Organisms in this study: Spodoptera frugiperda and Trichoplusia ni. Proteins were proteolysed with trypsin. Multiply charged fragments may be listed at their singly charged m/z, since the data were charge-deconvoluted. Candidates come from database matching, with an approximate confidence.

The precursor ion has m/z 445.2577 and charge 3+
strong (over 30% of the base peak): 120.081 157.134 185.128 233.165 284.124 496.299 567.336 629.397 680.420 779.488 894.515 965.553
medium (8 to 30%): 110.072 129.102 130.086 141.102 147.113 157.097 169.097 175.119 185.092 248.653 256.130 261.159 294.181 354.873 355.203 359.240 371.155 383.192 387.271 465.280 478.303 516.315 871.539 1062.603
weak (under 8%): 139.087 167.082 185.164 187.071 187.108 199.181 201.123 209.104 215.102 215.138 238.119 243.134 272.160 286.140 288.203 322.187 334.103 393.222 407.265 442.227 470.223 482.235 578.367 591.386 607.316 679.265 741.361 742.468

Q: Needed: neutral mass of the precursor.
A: In daltons, 1332.751, from (m/z − 1.00728) × 3.

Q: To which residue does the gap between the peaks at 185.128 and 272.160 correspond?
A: gap=87.032; residue=serine (S); residue mass=87.032

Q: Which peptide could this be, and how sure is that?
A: {"ALSPADVLAHALR": "99%"}

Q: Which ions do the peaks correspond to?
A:
110.07: immonium H
141.10: int PA-28
157.10: int SP-28
157.13: a_2
167.08: int SP-18
169.10: int PA
175.12: y_1
185.09: int SP
185.13: b_2
187.07: int AD
187.11: int DV-28
201.12: int LS
209.10: int AH
215.10: int DV
238.12: int SPA-18
248.65: y_4(2+)
256.13: int SPA
272.16: b_3
284.12: int PAD
286.14: int ADV
288.20: y_2
322.19: int LAH
354.87: y_10(3+)
359.24: y_3
371.16: int SPAD
383.19: int PADV
393.22: int LAHA
496.30: y_4
567.34: y_5
680.42: y_6
779.49: y_7
894.52: y_8
965.55: y_9
1062.60: y_10